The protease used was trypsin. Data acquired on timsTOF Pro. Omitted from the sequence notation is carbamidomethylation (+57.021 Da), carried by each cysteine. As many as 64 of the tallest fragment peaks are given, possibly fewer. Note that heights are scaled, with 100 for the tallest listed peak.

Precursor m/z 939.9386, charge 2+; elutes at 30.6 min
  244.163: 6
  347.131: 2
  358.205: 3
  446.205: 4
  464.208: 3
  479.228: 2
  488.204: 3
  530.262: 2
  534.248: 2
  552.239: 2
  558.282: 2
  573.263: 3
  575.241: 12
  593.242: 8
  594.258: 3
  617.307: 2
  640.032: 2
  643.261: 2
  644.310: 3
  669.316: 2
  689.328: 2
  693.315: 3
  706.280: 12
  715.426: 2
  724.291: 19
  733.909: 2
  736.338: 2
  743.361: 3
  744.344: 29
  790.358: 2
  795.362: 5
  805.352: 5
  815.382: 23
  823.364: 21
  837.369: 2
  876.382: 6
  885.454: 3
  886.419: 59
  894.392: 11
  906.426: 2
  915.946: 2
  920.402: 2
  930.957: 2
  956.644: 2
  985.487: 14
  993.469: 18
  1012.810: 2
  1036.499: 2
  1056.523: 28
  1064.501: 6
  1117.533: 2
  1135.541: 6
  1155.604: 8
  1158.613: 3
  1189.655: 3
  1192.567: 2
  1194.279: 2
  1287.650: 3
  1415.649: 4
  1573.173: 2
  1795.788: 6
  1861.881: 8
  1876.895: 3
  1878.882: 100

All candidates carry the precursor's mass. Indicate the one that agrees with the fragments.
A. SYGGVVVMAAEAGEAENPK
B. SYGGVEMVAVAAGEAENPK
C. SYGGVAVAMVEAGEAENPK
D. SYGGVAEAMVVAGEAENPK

It is B, SYGGVEMVAVAAGEAENPK. Series b and y, matched ions: 9 for A, 17 for B, 9 for C and 9 for D.

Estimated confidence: 0.99
Fragment assignments:
- 244.163: y2
- 347.131: b4-H2O
- 358.205: y3
- 446.205: b5-H2O
- 464.208: b5
- 558.282: y5
- 575.241: b6-H2O
- 593.242: b6
- 669.316: y6-H2O
- 706.280: b7-H2O
- 724.291: b7
- 744.344: y7
- 795.362: a8
- 805.352: b8-H2O
- 815.382: y8
- 823.364: b8
- 876.382: b9-H2O
- 886.419: y9
- 894.392: b9
- 985.487: y10
- 993.469: b10
- 1036.499: a11
- 1056.523: y11
- 1064.501: b11
- 1117.533: b12-H2O
- 1135.541: b12
- 1155.604: y12
- 1192.567: b13
- 1415.649: y14
- 1878.882: p